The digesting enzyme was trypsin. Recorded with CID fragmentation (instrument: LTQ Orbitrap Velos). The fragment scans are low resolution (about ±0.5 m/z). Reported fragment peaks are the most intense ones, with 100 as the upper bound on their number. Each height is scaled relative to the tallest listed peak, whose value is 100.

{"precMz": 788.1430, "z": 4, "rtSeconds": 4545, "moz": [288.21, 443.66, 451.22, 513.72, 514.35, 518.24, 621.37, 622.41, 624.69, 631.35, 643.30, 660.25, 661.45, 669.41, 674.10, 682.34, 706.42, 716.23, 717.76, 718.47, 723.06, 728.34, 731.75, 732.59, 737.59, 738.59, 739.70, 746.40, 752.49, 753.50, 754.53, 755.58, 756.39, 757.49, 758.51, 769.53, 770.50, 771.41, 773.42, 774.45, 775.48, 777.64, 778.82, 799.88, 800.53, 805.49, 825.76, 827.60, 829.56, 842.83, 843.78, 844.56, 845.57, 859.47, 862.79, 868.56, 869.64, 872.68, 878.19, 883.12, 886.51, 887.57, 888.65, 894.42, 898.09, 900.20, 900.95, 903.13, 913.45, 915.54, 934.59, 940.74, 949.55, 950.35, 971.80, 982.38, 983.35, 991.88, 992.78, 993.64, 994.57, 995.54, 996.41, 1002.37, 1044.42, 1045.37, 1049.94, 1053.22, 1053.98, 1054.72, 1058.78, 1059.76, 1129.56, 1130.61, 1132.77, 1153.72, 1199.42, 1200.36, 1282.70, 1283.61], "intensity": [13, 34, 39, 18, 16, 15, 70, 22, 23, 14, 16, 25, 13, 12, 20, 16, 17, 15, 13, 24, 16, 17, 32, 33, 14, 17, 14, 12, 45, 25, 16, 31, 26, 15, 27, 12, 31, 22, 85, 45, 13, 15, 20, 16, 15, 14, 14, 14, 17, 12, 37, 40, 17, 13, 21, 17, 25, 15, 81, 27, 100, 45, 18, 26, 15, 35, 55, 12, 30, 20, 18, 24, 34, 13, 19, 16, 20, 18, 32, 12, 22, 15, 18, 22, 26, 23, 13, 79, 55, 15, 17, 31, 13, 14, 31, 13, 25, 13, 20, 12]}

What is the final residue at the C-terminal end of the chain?
Arginine, symbol R.

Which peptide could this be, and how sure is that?
TDIESNIPLALDLYEVDTGGFPASLDDLR
Probability: 0.99

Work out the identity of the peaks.
y2+: 288.21
y4+: 518.24
y5+: 631.35
y6+: 718.47
y8+: 886.51
y14++: 731.75
y16++: 878.19
y17++: 934.59
y18++: 991.88
b6+: 660.25
b7+: 773.42
b12+: 1282.70
b15++: 844.56
b21++: 1132.77
y11-H2O+: 1129.56
b6-NH3+: 643.30
b6+ 13C: 661.45
b7+ 13C: 774.45
y8+ 13C: 887.57
b12+ 13C: 1283.61

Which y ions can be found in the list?
y2, y4, y5, y6, y8, y14, y16, y17 and y18.

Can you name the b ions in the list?
b6, b7, b12, b15 and b21.